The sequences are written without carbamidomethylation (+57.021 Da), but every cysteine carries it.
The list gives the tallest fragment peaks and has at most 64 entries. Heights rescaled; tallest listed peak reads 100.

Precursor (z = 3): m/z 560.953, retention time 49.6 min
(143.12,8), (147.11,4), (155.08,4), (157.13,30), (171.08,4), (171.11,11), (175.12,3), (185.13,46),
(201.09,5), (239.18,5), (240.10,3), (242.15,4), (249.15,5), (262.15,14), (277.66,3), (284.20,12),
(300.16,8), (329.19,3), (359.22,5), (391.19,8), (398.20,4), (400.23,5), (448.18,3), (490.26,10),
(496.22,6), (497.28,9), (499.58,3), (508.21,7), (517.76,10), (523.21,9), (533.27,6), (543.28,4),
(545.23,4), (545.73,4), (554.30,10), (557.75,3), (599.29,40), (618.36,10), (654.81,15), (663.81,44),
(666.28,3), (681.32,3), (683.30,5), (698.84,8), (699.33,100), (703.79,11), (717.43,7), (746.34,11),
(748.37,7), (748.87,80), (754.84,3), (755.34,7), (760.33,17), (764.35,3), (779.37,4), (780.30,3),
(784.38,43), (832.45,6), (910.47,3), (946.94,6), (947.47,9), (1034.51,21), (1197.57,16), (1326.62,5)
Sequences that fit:
* IAVAQ(deam)YSDDVKVESR - 99%
Formula: C72H117N19O27 | Cleavages seen: 13 of 14 | Organism: Homo sapiens | Neutral mass: 1679.837 Da | Order not shown by the fragments: S7-D8
Fragment annotation: y1 (175.12), y2 (262.15), y3 (391.19), y4 (490.26), y5 (618.36), y6 (717.43), y6 2+ (359.22), y7 (832.45), y9 (1034.51), y9 2+ (517.76), y10 (1197.57), y10 2+ (599.29), y11 (1326.62), y11 2+ (663.81), y12 2+ (699.33), y13 2+ (748.87), y13 3+ (499.58), y14 2+ (784.38), b2 (185.13), b3 (284.20), y11-H2O 2+ (654.81), a2 (157.13), AV-CO internal (143.12), AV internal (171.11), AQ(deam) internal (201.09), AVA internal (242.15), VAQ(deam) internal (300.16)

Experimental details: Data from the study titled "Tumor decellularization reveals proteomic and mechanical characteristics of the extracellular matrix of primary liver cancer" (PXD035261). Source organism: Homo sapiens. Peptides were generated by digestion with trypsin. Instrument: Orbitrap Fusion Lumos; fragmentation: HCD.